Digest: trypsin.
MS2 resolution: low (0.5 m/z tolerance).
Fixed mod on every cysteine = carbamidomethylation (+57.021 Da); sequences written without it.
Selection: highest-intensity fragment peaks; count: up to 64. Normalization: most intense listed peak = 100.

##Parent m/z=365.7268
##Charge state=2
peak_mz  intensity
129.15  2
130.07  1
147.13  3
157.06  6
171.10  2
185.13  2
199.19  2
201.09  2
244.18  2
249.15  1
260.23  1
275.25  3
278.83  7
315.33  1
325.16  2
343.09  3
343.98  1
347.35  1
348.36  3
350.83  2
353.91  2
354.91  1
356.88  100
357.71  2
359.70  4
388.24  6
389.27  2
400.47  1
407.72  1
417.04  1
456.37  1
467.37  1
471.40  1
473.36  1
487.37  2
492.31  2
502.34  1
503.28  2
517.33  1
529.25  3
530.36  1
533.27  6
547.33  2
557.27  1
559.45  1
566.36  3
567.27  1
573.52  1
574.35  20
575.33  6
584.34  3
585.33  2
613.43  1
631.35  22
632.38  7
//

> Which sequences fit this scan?
VGSVLQK
Est. probability: 99%

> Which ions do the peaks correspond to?
147.13 (y1); 157.06 (b2); 275.25 (y2); 325.16 (b4-H2O); 343.09 (b4); 356.88 (prec-H2O++); 388.24 (y3); 487.37 (y4); 566.36 (b6-H2O); 574.35 (y5); 575.33 (y5 13C); 584.34 (b6); 631.35 (y6); 632.38 (y6 13C)

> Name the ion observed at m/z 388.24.
m/z: 388.24 | Ion: y3 | Description: the last 3 residues (LQK), charge 1+

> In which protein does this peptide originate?
Apoptosis-inducing factor 3 (CGI_10006300, K1QFI3), residues 663 to 669 (other genes whose proteins hold it: 4).

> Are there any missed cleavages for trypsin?
No.

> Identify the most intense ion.
The peak at m/z 356.88 comes from prec-H2O++, that is, the whole peptide after loss of water.